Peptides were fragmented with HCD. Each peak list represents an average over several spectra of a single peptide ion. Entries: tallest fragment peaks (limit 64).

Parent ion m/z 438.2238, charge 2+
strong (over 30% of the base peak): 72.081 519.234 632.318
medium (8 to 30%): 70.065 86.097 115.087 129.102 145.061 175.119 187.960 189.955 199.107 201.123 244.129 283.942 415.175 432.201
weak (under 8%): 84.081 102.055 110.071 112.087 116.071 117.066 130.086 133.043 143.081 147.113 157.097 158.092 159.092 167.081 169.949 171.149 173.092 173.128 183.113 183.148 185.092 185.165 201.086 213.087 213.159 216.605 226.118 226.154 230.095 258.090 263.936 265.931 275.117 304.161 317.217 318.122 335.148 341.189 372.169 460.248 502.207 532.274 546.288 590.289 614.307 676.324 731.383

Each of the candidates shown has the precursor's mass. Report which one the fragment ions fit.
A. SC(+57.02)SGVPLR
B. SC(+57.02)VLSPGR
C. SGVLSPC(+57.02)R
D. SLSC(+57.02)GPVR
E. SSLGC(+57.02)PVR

Answer: C
b and y ions matched: 1 for A, 1 for B, 8 for C, 2 for D and 1 for E.

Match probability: 99%
Matched peaks:
175.119,y1
335.148,y2
432.201,y3
519.234,y4
632.318,y5
731.383,y6
145.061,b2
244.129,b3
158.092,y1-NH3
318.122,y2-NH3
415.175,y3-NH3
502.207,y4-NH3
614.307,y5-H2O
226.118,b3-H2O
117.066,a2
129.102,int GV-CO
157.097,int GV
167.081,int SP-H2O
173.128,int LS-CO
183.113,int LS-H2O
185.092,int SP
185.165,int VL-CO
201.123,int LS
213.159,int VL
230.095,int PC(+57.02)-CO
258.090,int PC(+57.02)
70.065,imm P
72.081,imm V
86.097,imm L/I
112.087,imm R-NH3
133.043,imm C(cam)